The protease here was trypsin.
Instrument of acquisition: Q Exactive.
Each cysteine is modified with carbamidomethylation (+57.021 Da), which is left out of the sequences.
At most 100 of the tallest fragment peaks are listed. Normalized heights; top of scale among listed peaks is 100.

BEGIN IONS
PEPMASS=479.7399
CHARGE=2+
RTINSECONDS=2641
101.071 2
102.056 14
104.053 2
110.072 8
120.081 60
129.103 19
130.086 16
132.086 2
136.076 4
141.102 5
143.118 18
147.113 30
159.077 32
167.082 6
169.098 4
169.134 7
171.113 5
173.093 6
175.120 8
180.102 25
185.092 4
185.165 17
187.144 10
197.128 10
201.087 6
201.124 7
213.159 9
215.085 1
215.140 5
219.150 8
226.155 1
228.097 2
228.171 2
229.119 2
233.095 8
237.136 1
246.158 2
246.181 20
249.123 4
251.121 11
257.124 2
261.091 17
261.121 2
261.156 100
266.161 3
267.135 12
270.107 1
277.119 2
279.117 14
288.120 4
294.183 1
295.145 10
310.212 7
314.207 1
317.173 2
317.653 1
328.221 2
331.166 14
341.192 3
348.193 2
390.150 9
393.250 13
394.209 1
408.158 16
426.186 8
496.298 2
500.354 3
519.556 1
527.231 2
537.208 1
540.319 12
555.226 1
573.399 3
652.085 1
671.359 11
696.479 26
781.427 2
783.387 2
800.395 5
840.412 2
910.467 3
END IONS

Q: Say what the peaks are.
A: 147.11 y1 +K, 246.18 y2 +V, 393.25 y3 +F, 540.32 y4 +F, 671.36 y5 +M, 800.40 y6 +E, 159.08 b2 +SA, 288.12 b3 +E, 129.10 y1-H2O, 130.09 y1-NH3, 228.17 y2-H2O, 270.11 b3-H2O, 390.15 internal-EMF-H2O, 408.16 internal-EMF, 426.19 internal-MFF, 555.23 internal-EMFF, 102.06 imm(E), 104.05 imm(M), 120.08 imm(F)

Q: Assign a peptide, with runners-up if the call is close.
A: SAEMFFVK (high, 99%)

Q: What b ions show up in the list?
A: b2 and b3.